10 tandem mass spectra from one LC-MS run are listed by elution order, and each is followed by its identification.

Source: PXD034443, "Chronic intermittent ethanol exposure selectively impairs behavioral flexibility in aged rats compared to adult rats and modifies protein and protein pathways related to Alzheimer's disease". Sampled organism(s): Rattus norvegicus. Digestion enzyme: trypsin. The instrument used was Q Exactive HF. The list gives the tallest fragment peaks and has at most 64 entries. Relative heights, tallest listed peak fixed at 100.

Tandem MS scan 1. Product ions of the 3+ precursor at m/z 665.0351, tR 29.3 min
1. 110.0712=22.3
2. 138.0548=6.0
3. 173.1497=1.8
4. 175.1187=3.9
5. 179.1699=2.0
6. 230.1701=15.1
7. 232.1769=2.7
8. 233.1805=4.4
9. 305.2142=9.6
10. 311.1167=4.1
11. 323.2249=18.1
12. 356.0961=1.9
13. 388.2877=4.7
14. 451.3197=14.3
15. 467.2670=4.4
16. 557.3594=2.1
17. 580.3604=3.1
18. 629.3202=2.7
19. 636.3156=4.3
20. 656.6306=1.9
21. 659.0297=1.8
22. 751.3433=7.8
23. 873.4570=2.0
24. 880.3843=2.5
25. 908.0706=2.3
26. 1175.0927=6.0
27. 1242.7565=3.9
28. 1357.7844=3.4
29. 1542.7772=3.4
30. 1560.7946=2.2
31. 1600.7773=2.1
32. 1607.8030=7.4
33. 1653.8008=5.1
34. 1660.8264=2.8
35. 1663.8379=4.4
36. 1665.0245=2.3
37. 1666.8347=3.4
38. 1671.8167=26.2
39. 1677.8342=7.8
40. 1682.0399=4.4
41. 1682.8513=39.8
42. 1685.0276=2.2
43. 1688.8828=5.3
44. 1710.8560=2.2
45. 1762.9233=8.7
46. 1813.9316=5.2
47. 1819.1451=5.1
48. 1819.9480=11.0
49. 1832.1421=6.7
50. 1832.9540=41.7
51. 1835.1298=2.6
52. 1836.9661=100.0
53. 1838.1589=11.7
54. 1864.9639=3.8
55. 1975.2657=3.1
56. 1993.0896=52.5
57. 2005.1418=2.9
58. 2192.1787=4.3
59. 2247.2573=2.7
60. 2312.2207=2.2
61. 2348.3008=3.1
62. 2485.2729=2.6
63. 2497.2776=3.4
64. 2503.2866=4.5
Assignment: [TMTpro]-SEDDETK[TMTpro]EK[TMTpro], probability 0.90
Mods: a TMTpro tag on the N-terminus, a TMTpro tag on K7 and a TMTpro tag on K9; Theoretical neutral mass: 1992.0833 Da; Mass error: +0.1 ppm; Share of listed intensity explained: 19%; Stretches of unproven order: S1-D3, T6-K7
Ions assigned: 451.3197: y1, 580.3604: y2, 557.3594: y4^2, 1242.7565: y5, 1357.7844: y6, 636.3156: b3, 751.3433: b4, 880.3843: b5, 1542.7772: b8, 659.0297: prec-H2O^3, 1993.0896: prec, 305.2142: whole tag

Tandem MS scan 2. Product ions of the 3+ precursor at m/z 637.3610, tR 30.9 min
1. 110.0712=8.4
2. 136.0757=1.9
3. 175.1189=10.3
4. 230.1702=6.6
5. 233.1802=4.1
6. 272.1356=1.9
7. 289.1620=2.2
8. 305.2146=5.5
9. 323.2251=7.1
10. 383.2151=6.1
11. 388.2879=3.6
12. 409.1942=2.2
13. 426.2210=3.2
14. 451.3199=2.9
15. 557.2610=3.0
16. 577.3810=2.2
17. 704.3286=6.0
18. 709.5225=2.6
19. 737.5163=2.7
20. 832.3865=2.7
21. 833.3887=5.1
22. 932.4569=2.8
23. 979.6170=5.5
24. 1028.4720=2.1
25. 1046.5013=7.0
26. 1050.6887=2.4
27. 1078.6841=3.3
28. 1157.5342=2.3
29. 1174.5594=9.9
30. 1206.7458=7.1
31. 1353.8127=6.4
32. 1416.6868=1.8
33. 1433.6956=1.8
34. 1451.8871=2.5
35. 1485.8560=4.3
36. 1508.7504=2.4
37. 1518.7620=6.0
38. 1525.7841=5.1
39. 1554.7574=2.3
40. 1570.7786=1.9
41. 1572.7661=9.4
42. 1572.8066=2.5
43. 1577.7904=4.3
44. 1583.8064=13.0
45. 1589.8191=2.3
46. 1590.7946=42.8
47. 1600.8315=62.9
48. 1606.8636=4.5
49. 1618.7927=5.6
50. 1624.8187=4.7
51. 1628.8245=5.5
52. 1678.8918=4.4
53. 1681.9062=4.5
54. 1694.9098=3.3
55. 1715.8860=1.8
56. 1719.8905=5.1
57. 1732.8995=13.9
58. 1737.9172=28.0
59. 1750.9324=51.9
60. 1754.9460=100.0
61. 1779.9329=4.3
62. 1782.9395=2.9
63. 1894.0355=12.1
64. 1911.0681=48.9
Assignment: [TMTpro]-K[TMTpro]QNVQFMHNR, probability 0.90
Mods: a TMTpro tag on the N-terminus and a TMTpro tag on K1; Theoretical neutral mass: 1909.0602 Da; Mass error: +0.5 ppm; Share of listed intensity explained: 13%; Stretches of unproven order: Q2-N3
Ions assigned: 175.1189: y1, 289.1620: y2, 426.2210: y3, 557.2610: y4, 704.3286: y5, 832.3865: y6, 737.5163: b1, 979.6170: b3, 1078.6841: b4, 1206.7458: b5, 1353.8127: b6, 272.1356: y2-NH3, 409.1942: y3-NH3, 1028.4720: y8-NH3, 709.5225: a1, 1050.6887: a4, 110.0712: imm(H), 305.2146: whole tag

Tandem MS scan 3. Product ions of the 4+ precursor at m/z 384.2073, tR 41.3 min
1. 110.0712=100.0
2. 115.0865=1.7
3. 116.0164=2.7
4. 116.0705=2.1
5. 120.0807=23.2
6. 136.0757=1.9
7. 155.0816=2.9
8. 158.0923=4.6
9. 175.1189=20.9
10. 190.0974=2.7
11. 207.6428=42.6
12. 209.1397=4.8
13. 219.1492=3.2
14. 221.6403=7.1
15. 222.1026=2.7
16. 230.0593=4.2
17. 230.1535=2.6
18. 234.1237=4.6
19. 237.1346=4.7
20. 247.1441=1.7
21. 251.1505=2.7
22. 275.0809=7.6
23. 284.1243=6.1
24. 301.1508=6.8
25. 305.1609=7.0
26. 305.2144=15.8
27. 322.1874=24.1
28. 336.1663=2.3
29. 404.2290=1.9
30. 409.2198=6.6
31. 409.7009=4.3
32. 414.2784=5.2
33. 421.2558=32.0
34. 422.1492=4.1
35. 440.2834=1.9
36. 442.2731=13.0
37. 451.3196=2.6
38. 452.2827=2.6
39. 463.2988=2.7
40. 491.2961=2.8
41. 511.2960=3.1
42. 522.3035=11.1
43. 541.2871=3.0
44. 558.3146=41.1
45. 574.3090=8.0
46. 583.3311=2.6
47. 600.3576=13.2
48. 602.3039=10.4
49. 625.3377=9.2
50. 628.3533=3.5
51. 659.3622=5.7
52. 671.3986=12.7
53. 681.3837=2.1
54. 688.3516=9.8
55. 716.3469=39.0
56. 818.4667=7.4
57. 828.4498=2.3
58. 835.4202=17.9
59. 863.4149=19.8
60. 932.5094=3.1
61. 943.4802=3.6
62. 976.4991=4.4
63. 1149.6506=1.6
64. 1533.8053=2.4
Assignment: [TMTpro]-HC[Carbamidomethyl]NFLHVFR, probability 0.99
Mods: a TMTpro tag on the N-terminus and carbamidomethylation on C2; Theoretical neutral mass: 1532.7995 Da; Mass error: +0.4 ppm; Share of listed intensity explained: 73%; Stretches of unproven order: none
Ions assigned: 175.1189: y1, 322.1874: y2, 421.2558: y3, 558.3146: y4, 671.3986: y5, 818.4667: y6, 932.5094: y7, 442.2731: b1, 221.6403: b1^2, 602.3039: b2, 716.3469: b3, 863.4149: b4, 976.4991: b5, 158.0923: y1-NH3, 305.1609: y2-NH3, 404.2290: y3-NH3, 541.2871: y4-NH3, 414.2784: a1, 574.3090: a2, 688.3516: a3, 835.4202: a4, 1533.8053: prec, 209.1397: int(HV-CO), 219.1492: int(VF-CO), 237.1346: int(HV), 247.1441: int(VF), 251.1505: int(LH), 275.0809: int(C[Carbamidomethyl]N), 422.1492: int(C[Carbamidomethyl]NF), 110.0712: imm(H), 120.0807: imm(F), 305.2144: whole tag

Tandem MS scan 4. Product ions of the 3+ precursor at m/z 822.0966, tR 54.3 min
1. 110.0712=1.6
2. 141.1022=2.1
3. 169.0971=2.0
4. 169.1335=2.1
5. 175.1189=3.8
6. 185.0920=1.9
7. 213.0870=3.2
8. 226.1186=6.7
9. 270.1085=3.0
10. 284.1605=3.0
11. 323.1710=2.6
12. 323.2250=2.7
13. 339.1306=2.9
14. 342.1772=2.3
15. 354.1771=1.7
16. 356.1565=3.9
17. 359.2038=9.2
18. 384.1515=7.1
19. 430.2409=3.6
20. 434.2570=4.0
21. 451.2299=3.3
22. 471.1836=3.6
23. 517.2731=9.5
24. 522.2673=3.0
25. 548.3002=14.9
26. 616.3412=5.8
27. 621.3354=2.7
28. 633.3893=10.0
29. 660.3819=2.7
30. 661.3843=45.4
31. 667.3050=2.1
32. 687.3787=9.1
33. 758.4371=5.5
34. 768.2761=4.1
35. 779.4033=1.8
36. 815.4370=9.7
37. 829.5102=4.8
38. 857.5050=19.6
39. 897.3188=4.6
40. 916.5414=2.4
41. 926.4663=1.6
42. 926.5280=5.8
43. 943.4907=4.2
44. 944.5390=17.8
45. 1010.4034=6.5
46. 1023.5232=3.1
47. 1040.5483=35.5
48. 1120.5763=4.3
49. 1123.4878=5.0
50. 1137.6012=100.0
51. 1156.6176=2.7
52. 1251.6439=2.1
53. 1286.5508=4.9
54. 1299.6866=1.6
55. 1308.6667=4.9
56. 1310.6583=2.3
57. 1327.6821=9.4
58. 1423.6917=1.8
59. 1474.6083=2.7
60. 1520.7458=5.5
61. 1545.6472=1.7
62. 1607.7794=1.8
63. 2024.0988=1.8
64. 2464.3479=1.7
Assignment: [TMTpro]-ENLPVSPDGNPPQQAVSAPSR, probability 0.99
Mods: a TMTpro tag on the N-terminus; Theoretical neutral mass: 2463.2679 Da; Mass error: +0.0 ppm; Share of listed intensity explained: 88%; Stretches of unproven order: P19-S20
Ions assigned: 175.1189: y1, 359.2038: y3, 430.2409: y4, 517.2731: y5, 616.3412: y6, 687.3787: y7, 815.4370: y8, 943.4907: y9, 1040.5483: y10, 1137.6012: y11, 1251.6439: y12, 1308.6667: y13, 1423.6917: y14, 1520.7458: y15, 1607.7794: y16, 434.2570: b1, 548.3002: b2, 661.3843: b3, 758.4371: b4, 857.5050: b5, 944.5390: b6, 1156.6176: b8, 1327.6821: b10, 342.1772: y3-NH3, 926.4663: y9-NH3, 1023.5232: y10-NH3, 1120.5763: y11-NH3, 926.5280: b6-H2O, 1310.6583: b10-NH3, 633.3893: a3, 829.5102: a5, 916.5414: a6, 1299.6866: a10, 141.1022: int(AP-CO), 169.0971: int(AP), 185.0920: int(SP), 213.0870: int(PD), 226.1186: int(PQ), 270.1085: int(PDG), 284.1605: int(PVS), 323.1710: int(PPQ), 354.1771: int(PQQ), 384.1515: int(PDGN), 451.2299: int(PPQQ), 522.2673: int(PPQQA), 621.3354: int(PPQQAV)

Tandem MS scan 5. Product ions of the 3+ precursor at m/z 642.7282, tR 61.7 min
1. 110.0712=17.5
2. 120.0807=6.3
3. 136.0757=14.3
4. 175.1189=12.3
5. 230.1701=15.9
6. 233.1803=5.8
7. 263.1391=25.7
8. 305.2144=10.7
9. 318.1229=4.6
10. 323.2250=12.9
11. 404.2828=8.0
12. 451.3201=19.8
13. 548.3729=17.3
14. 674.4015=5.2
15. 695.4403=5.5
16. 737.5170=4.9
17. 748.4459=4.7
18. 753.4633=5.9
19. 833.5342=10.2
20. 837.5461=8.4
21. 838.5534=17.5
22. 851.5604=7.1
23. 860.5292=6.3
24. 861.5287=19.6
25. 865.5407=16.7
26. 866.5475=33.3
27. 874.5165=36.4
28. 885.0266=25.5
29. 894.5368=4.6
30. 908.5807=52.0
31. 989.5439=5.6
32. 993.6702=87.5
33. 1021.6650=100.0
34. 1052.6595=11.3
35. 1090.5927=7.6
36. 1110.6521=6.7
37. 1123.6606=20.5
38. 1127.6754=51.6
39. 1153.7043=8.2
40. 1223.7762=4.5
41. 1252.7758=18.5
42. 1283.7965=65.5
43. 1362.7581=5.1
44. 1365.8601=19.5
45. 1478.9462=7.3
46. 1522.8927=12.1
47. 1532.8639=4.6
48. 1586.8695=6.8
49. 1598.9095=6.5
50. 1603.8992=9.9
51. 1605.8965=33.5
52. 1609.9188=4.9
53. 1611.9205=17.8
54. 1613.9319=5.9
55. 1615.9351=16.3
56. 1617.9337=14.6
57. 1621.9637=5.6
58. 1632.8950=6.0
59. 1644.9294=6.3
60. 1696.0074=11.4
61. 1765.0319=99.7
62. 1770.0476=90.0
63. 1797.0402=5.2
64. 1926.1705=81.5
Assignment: [TMTpro]-VK[TMTpro]TDTVIILC[Carbamidomethyl]R, probability 0.90
Mods: a TMTpro tag on the N-terminus, a TMTpro tag on K2 and carbamidomethylation on C10; Theoretical neutral mass: 1925.1629 Da; Mass error: -0.1 ppm; Share of listed intensity explained: 19%; Stretches of unproven order: L9-C10
Ions assigned: 175.1189: y1, 674.4015: y5, 874.5165: y7, 989.5439: y8, 1090.5927: y9, 1522.8927: y10, 404.2828: b1, 1052.6595: b4, 1153.7043: b5, 1252.7758: b6, 1365.8601: b7, 1478.9462: b8, 318.1229: y2-NH3, 1926.1705: prec, 305.2144: whole tag

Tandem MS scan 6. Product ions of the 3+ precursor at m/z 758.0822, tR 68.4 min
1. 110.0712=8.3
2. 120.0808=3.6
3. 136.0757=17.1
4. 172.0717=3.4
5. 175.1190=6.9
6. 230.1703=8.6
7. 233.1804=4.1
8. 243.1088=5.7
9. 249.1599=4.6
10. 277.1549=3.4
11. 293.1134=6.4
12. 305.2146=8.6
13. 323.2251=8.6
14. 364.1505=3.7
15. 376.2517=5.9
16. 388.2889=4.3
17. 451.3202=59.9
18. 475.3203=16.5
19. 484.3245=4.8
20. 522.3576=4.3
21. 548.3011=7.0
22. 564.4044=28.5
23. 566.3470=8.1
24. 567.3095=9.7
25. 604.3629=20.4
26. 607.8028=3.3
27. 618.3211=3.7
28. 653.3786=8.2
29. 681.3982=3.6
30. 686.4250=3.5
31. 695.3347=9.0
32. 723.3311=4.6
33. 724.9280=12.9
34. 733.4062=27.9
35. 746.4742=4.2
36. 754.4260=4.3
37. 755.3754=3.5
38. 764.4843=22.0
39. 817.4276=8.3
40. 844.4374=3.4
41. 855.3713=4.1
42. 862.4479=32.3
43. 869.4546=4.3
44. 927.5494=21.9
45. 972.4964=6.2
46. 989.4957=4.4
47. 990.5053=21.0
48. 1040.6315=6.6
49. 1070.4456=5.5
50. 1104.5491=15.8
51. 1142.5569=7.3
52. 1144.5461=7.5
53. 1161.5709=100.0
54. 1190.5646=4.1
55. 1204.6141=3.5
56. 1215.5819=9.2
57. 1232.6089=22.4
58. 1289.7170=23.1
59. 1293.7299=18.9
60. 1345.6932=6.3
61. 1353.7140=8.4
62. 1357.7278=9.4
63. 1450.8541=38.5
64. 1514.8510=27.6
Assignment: [TMTpro]-AVEEEQNGALYEAIK[TMTpro], probability 0.99
Mods: a TMTpro tag on the N-terminus and a TMTpro tag on K15; Theoretical neutral mass: 2271.2244 Da; Mass error: +0.2 ppm; Share of listed intensity explained: 62%; Stretches of unproven order: E12-A13
Ions assigned: 451.3202: y1, 564.4044: y2, 764.4843: y4, 927.5494: y5, 1040.6315: y6, 376.2517: b1, 475.3203: b2, 604.3629: b3, 733.4062: b4, 862.4479: b5, 990.5053: b6, 1104.5491: b7, 1161.5709: b8, 1232.6089: b9, 1345.6932: b10, 746.4742: y4-H2O, 844.4374: b5-H2O, 972.4964: b6-H2O, 1144.5461: b8-NH3, 1215.5819: b9-NH3, 1204.6141: a9, 172.0717: int(NG), 243.1088: int(QN), 249.1599: int(LY-CO), 277.1549: int(LY), 293.1134: int(YE), 364.1505: int(YEA), 136.0757: imm(Y), 305.2146: whole tag

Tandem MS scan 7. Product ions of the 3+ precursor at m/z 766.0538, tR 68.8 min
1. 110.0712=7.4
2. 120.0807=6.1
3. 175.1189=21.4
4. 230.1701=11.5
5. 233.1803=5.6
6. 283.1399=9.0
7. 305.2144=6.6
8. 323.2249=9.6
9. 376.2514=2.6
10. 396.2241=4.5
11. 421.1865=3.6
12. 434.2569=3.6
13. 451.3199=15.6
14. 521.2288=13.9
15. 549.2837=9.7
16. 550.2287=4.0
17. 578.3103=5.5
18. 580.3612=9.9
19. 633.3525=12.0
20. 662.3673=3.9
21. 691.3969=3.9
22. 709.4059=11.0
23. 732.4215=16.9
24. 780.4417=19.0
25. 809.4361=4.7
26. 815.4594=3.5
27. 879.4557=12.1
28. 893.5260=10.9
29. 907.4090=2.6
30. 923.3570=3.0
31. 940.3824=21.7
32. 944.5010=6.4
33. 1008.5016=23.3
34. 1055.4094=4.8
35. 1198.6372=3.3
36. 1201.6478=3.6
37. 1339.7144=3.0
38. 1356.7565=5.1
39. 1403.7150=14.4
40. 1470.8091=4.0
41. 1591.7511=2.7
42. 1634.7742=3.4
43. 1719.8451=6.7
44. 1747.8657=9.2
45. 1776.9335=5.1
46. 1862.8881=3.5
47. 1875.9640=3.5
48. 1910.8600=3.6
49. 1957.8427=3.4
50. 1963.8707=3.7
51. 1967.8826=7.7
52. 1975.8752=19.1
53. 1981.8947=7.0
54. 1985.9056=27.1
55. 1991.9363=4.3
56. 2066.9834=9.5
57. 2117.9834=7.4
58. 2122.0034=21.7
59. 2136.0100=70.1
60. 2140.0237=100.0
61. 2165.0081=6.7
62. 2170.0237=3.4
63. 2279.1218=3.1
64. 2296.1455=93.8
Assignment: [TMTpro]-EDIFK[TMTpro]DNFEEMDR, probability 0.99
Mods: a TMTpro tag on the N-terminus and a TMTpro tag on K5; Theoretical neutral mass: 2295.1338 Da; Mass error: +2.5 ppm; Share of listed intensity explained: 28%; Stretches of unproven order: F8-E9, M11-D12
Ions assigned: 175.1189: y1, 421.1865: y3, 550.2287: y4, 940.3824: y7, 1055.4094: y8, 1634.7742: y10, 1747.8657: y11, 1862.8881: y12, 434.2569: b1, 549.2837: b2, 662.3673: b3, 809.4361: b4, 1356.7565: b6, 1470.8091: b7, 1875.9640: b10, 923.3570: y7-NH3, 2296.1455: prec, 120.0807: imm(F), 305.2144: whole tag

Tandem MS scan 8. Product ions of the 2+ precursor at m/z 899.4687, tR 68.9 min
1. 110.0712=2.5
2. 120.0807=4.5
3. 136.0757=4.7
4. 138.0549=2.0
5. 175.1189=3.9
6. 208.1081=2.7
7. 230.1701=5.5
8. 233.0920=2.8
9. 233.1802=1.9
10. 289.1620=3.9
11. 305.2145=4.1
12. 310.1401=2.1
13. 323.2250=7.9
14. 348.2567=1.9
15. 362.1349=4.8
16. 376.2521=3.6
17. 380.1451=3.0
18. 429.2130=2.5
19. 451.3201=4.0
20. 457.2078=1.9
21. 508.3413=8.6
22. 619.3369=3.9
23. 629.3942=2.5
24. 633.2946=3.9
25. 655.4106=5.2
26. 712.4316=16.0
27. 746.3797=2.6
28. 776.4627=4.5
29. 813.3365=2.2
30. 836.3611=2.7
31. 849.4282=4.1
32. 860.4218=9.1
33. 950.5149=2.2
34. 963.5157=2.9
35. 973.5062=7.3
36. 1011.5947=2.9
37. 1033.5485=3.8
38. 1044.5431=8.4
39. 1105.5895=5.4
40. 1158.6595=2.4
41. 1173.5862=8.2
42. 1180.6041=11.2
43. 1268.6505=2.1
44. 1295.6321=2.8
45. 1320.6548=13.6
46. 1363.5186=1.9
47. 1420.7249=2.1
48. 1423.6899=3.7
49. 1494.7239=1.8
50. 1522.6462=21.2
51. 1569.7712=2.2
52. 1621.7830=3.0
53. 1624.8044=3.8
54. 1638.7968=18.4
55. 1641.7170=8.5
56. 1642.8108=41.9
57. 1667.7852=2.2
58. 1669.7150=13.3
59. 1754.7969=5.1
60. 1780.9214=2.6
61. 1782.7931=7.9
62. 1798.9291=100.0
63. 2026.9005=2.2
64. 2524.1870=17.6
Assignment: [TMTpro]-AQDTELAAYLENR, probability 0.90
Mods: a TMTpro tag on the N-terminus; Theoretical neutral mass: 1796.9229 Da; Mass error: -0.0 ppm; Share of listed intensity explained: 7%; Stretches of unproven order: Q2-D3, T4-E5, L6-A7, A8-E11
Ions assigned: 175.1189: y1, 289.1620: y2, 376.2521: b1, 619.3369: b3, 849.4282: b5, 1033.5485: b7, 348.2567: a1, 136.0757: imm(Y), 305.2145: whole tag

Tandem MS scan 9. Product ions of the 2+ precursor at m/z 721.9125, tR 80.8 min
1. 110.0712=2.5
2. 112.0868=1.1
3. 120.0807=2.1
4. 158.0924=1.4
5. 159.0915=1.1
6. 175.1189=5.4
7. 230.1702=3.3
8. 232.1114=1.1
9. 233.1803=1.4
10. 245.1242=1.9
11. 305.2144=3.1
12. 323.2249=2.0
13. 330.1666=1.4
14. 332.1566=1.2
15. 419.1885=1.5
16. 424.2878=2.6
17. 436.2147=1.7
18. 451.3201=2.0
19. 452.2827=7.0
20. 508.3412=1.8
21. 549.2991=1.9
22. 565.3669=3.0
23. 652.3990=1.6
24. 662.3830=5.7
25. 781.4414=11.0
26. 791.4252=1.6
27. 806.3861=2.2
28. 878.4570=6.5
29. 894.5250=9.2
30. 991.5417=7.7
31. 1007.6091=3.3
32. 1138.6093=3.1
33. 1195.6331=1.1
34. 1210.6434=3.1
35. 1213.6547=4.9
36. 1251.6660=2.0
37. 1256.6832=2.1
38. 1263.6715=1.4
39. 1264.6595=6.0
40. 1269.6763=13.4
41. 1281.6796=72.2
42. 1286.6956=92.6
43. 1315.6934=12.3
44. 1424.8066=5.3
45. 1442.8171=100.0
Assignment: [TMTpro]-FISEIISSSR, probability 0.99
Mods: a TMTpro tag on the N-terminus; Theoretical neutral mass: 1441.8101 Da; Mass error: +0.2 ppm; Share of listed intensity explained: 43%; Stretches of unproven order: none
Ions assigned: 175.1189: y1, 436.2147: y4, 549.2991: y5, 662.3830: y6, 791.4252: y7, 878.4570: y8, 991.5417: y9, 452.2827: b1, 565.3669: b2, 652.3990: b3, 781.4414: b4, 894.5250: b5, 1007.6091: b6, 158.0924: y1-NH3, 245.1242: y2-NH3, 332.1566: y3-NH3, 419.1885: y4-NH3, 424.2878: a1, 1442.8171: prec, 112.0868: imm(R-NH3), 120.0807: imm(F), 305.2144: whole tag

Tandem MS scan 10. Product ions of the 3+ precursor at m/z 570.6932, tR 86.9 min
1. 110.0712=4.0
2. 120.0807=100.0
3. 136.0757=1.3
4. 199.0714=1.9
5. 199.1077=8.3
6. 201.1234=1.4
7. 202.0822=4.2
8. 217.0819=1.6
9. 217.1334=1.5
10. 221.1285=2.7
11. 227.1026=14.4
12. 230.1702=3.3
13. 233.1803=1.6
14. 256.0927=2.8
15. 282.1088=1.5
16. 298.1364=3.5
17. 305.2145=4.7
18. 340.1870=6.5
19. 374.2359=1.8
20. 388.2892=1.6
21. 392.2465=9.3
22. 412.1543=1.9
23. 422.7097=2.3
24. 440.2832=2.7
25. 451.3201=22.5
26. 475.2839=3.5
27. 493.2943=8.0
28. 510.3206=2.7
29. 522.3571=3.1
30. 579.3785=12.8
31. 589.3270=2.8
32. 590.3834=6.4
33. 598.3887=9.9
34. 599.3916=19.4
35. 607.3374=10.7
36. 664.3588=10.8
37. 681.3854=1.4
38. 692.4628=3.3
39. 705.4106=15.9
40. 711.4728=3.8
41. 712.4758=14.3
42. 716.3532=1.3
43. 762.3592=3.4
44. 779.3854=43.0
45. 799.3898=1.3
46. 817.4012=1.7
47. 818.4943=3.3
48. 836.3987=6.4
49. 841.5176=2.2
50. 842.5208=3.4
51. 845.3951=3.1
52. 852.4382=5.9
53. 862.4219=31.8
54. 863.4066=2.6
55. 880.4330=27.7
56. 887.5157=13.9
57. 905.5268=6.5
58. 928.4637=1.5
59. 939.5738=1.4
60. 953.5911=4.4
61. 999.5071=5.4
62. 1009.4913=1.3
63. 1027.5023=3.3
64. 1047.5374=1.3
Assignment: [TMTpro]-TAIDLSLLGAK[TMTpro], probability 0.99
Mods: a TMTpro tag on the N-terminus and a TMTpro tag on K11; Theoretical neutral mass: 1709.0584 Da; Mass error: -0.4 ppm; Share of listed intensity explained: 18%; Stretches of unproven order: T1-I3
Ions assigned: 451.3201: y1, 522.3571: y2, 579.3785: y3, 692.4628: y4, 374.2359: y8^3, 590.3834: b3, 705.4106: b4, 818.4943: b5, 905.5268: b6, 887.5157: b6-H2O, 305.2145: whole tag